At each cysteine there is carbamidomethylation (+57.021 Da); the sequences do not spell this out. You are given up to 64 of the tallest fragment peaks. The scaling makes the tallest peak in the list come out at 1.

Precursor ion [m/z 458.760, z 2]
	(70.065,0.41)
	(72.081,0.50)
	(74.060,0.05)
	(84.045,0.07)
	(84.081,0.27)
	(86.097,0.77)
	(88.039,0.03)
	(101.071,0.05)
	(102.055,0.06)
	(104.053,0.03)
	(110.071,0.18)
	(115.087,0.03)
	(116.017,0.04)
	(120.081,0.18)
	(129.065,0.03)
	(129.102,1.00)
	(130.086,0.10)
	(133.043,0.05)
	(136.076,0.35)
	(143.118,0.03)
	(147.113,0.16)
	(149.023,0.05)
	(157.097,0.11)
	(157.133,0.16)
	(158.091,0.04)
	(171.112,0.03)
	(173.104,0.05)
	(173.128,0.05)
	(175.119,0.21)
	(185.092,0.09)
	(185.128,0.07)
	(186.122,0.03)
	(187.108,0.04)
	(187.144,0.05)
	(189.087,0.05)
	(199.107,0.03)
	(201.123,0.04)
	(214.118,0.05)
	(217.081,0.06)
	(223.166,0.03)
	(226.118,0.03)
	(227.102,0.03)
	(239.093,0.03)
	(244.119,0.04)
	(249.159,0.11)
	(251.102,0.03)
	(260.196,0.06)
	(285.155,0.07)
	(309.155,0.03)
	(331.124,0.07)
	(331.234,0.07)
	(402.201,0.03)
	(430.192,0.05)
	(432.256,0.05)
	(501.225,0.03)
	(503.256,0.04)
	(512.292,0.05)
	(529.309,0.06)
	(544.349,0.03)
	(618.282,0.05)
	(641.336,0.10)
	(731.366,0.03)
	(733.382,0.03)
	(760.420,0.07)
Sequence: GVSENVALK
Probability: 99%
Elemental formula: C39H69N11O14; Calculated mass: 915.5025 Da; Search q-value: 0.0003; Protein match: Coatomer subunit epsilon (G4VG55); Residues: 83-91; Organism: Schistosoma mansoni; Observed mass: 915.505 Da; Order not fixed by the main ion series: G1-V2, S3-E4, N5-V6
Matched peaks: y(1) at 147.113; y(2) at 260.196; y(3) at 331.234; y(5) at 544.349; y(7) at 760.420; b(2) at 157.097; y(1)-NH3 at 130.086; b(3)-H2O at 226.118; a(2) at 129.102; int VA-CO at 143.118; int AL-CO at 157.133; int VA at 171.112; int AL at 185.128; int NV-CO at 186.122; int VS at 187.108; int SE-CO at 189.087; int NV at 214.118; int SE at 217.081; int NVA at 285.155; int SEN at 331.124; int VSEN at 430.192; imm. V at 72.081; imm. E-H2O at 84.045; imm. K-NH3 at 84.081; imm. L/I at 86.097; imm. E at 102.055

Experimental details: Taxonomy: Schistosoma mansoni. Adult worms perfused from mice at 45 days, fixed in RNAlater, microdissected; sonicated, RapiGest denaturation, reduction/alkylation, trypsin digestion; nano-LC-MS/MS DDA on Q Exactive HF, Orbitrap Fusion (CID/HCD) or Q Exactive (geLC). Sample conditions: material: male head; time: adult, 45 days after mouse infection; sex: male. Protease for the digest: trypsin.